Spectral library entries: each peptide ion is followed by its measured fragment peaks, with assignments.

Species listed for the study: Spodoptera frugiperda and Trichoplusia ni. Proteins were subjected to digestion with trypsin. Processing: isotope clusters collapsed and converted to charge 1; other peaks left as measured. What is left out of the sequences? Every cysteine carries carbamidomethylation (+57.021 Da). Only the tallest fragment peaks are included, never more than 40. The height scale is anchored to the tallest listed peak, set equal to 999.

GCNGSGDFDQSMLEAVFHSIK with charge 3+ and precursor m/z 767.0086
[110.0714,435] <immonium H>
[120.0808,999] <immonium F>
[127.0501,123]
[129.1021,330] <y1-H2O>
[130.0863,232] <y1-NH3>
[133.0429,148] <immonium C(cam)>
[136.0757,264]
[147.1126,450] <y1>
[172.0713,180] <int(NG)>
[175.1186,153]
[184.0063,113]
[190.0642,287] <a2>
[201.0325,531]
[201.1229,215] <int(SI)>
[215.1385,206] <int(LE-CO)>
[217.1359,199] <int(ML-CO)>
[218.0590,658] <b2>
[225.0981,138] <int(HS)>
[229.1181,141]
[235.1057,120] <int(DF-CO)>
[243.1331,310] <int(LE)>
[244.0923,152] <int(DQ)>
[245.1304,101] <int(ML)>
[260.0880,119] <int(SGD)>
[263.1027,203] <int(DF)>
[285.1332,139] <int(FH)>
[347.2281,399] <y3>
[372.1654,106] <int(FHS)>
[484.2873,397] <y4>
[485.3046,136]
[631.3557,599] <y5>
[730.4227,289] <y6>
[784.3918,134]
[801.4617,637] <y7>
[930.5023,681] <y8>
[1043.5891,549] <y9>
[1174.6311,319] <y10>
[1261.6597,466] <y11>
[1372.7023,102] <y12-NH3>
[1533.6877,150]
Posterior probability: 0.99

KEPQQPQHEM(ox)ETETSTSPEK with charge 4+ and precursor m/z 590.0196
[110.0717,237] <immonium H>
[115.0870,124]
[129.1025,999] <y1-H2O>
[130.0865,150] <y1-NH3>
[147.1129,276] <y1>
[161.0923,126] <int(TS-CO)>
[171.0766,127] <int(TS-H2O)>
[185.0923,138] <int(SP)>
[189.0872,121] <int(TS)>
[199.1081,119] <int(EP-CO)>
[213.0872,116]
[226.1188,435] <int(PQ)>
[227.1026,265] <int(EP)>
[240.1344,486] <b2-H2O>
[242.1325,105] <b4++>
[258.1455,240] <b2>
[276.1556,100] <y2>
[337.1508,139]
[354.1774,272] <int(PQQ)>
[355.1992,127] <b3>
[373.2084,996] <y3>
[460.2412,396] <y4>
[483.2582,211] <b4>
[500.2853,155]
[561.2942,321] <y5>
[611.3138,156] <b5>
[648.3204,508] <y6>
[713.3472,98]
[749.3698,490] <y7>
[768.3012,124] <int(PQHEM(ox)E)>
[851.3355,145]
[878.4135,118] <y8>
[992.4256,125]
[1102.5282,164] <b9>
[1204.4995,192]
[1249.5645,222] <b10>
[1378.6055,264] <b11>
[1397.6450,131]
[1462.6429,141]
[1608.6947,123] <b13>
Posterior probability: 0.99

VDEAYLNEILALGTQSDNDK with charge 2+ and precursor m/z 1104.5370
[129.1024,88] <y1-H2O>
[136.0757,238] <immonium Y>
[147.1129,96] <y1>
[183.1492,93]
[201.0870,102] <int(EA)>
[215.1026,347] <b2>
[235.1075,116] <int(AY)>
[244.0930,117] <int(NE)>
[245.0763,201] <int(DE)>
[262.1391,118] <y2>
[316.1139,642] <int(DEA)>
[344.1433,301] <b3>
[357.1766,244] <int(LNE)>
[364.1497,90] <int(EAY)>
[376.1825,245] <y3>
[397.1723,107] <b4-H2O>
[415.1820,311] <b4>
[470.2612,94] <int(LNEI)>
[479.1769,261] <int(DEAY)>
[491.2076,140] <y4>
[533.2252,115]
[578.2423,536] <b5>
[592.2605,97]
[689.2739,121] <y6-NH3>
[706.2964,155] <y6>
[807.3439,205] <y7>
[846.3574,99] <y8-H2O>
[847.3475,118] <y8-NH3>
[864.3685,999] <y8>
[922.5198,97]
[934.4144,140] <b8>
[956.5409,278]
[977.4527,546] <y9>
[1030.4774,139] <b9-NH3>
[1048.4896,659] <y10>
[1161.5760,588] <y11>
[1274.6589,224] <y12>
[1403.7004,110] <y13>
[1517.7428,210] <y14>
[1630.8251,125] <b15>
Posterior probability: 0.99

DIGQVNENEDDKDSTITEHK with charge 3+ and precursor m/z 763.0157
[110.0716,160] <immonium H>
[126.0551,36]
[129.1025,81] <y1-H2O>
[141.1024,39]
[147.1129,55] <y1>
[156.0768,36]
[156.1021,50]
[169.0609,57]
[183.1131,57]
[186.0875,206] <int(GQ)>
[195.1131,40]
[201.1235,999] <a2>
[229.1185,199] <b2>
[244.0931,52] <int(NE)>
[266.1614,81] <y2-H2O>
[284.1723,153] <y2>
[286.1392,34] <b3>
[303.1662,45]
[373.2089,75]
[414.1987,35] <b4>
[440.2229,30]
[470.2611,75]
[471.2646,121]
[514.2632,98] <y4>
[567.3138,99]
[568.3170,336]
[584.3504,39]
[665.3716,123]
[815.4305,59] <y7>
[930.4531,78] <y8>
[1058.5520,35] <y9>
[1173.5782,34] <y10>
[1288.5940,43] <y11>
[1531.6874,63] <y13>
[1660.7334,45] <y14>
[1756.7577,40] <b16-NH3>
[1774.7711,153] <y15>
[1873.8459,113] <y16>
[2023.8927,35]
[2058.9236,93] <y18>
Posterior probability: 0.99

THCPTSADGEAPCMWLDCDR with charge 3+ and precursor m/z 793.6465
[110.0716,54] <immonium H>
[115.0869,66]
[129.1025,89]
[136.0758,78]
[159.0920,58] <immonium W>
[175.1190,422] <y1>
[187.0714,148] <int(AD)>
[230.0958,106] <int(CP-CO)>
[239.1139,95] <b2>
[258.0901,164] <int(CP)>
[258.1108,177]
[263.1031,104]
[272.1725,70]
[287.1348,59]
[303.1774,97]
[315.1303,146]
[343.2080,89]
[371.1923,47]
[376.1871,79]
[377.1894,90]
[389.1311,64] <int(PCM)>
[399.1444,172] <b3>
[400.2190,74]
[444.1721,205]
[450.1760,186] <y3>
[542.3074,64]
[543.3077,148]
[565.2031,160] <y4>
[678.2884,204] <y5>
[678.4034,357]
[776.3990,77]
[864.3656,269] <y6>
[870.3305,54]
[987.4978,51]
[995.4058,212] <y7>
[1027.5439,999]
[1056.4058,112] <b10>
[1127.4434,116] <b11>
[1155.4362,146] <y8>
[1252.4886,531] <y9>
Posterior probability: 0.99